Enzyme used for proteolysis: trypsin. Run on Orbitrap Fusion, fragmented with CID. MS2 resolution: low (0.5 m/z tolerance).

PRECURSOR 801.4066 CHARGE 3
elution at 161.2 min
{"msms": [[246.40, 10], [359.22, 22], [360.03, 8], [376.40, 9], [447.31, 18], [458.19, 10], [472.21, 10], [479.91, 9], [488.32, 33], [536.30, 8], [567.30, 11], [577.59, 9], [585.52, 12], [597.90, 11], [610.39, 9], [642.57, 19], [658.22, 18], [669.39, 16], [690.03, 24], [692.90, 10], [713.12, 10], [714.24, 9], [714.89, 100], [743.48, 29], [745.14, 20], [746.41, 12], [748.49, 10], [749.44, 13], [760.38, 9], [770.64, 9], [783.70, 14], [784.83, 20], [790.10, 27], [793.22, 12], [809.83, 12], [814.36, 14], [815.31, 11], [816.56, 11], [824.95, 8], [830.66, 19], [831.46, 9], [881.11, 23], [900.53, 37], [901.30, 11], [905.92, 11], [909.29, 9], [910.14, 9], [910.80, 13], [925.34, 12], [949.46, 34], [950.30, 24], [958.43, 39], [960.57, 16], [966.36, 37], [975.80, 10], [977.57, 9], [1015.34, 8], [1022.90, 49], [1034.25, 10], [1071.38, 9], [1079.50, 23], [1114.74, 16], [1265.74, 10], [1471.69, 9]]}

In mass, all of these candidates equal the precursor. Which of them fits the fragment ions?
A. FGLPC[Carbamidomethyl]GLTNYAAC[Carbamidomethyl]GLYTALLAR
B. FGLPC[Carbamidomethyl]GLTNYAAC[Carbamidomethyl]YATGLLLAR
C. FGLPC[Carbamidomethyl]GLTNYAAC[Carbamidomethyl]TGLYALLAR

FGLPC[Carbamidomethyl]GLTNYAAC[Carbamidomethyl]YATGLLLAR (B). Matched b and y ions stand at 7 for A, 11 for B and 7 for C.

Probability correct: 0.99
Ion assignments:
mz,ion
359.22,y3
472.21,y4
567.30,y5-H2O
585.52,y5
597.90,b11(2+)
642.57,y6
743.48,y7
814.36,y8
830.66,b15(2+)
881.11,b16(2+)
900.53,b17-H2O(2+)
909.29,b17(2+)
960.57,b9 or y9-NH3
966.36,b18(2+)
977.57,y9
1022.90,b19(2+)
1079.50,b20(2+)
1114.74,b21(2+)
1265.74,b12